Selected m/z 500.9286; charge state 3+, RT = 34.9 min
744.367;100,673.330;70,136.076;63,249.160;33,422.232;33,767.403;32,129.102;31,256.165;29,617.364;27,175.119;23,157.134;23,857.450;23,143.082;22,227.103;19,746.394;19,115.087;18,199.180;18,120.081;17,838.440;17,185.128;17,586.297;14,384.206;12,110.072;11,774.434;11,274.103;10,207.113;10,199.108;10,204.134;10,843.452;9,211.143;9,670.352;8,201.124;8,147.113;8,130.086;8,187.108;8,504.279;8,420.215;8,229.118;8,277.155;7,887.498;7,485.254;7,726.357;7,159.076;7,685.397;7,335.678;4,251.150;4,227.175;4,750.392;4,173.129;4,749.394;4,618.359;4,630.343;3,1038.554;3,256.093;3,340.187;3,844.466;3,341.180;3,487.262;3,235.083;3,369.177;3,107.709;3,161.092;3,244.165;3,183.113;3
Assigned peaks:
  147.113 y1 +K
  204.134 y2 +G
  670.352 y6
  335.678 y6++
  767.403 y7 +P
  384.206 y7++
  838.440 y8 +A
  1038.554 y10 +SI
  277.155 b2 +IY
  129.102 y1-H2O
  130.086 y1-NH3
  187.108 y2-NH3
  749.394 y7-H2O
  249.160 a2
  256.093 int(ADS-H2O)
  274.103 int(ADS)
  110.072 immonium H
  136.076 immonium Y
Rank 1: IYADSIAPHLSEGK - 99%
Mods: none
Elemental formula: C67H105N17O22
Calculated mass: 1499.7620 Da
Share of listed intensity explained: 30%
Cleavages seen: 7 of 13
Residues whose order the peaks leave open: I1-Y2, A3-D4, S5-I6, H9-E12

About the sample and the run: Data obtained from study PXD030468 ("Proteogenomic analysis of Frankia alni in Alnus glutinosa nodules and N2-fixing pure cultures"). The sample originates from Frankia alni. Pellets lysed in LDS buffer with bead-beating, short SDS-PAGE, single-band in-gel reduction, iodoacetamide alkylation and trypsin digestion. NanoLC C18 60 min gradient on a Q Exactive HF, Top20 data-dependent acquisition, spectral counting. Sample conditions: strain: ACN14a. The protease used was trypsin. The instrument used was Q Exactive HF.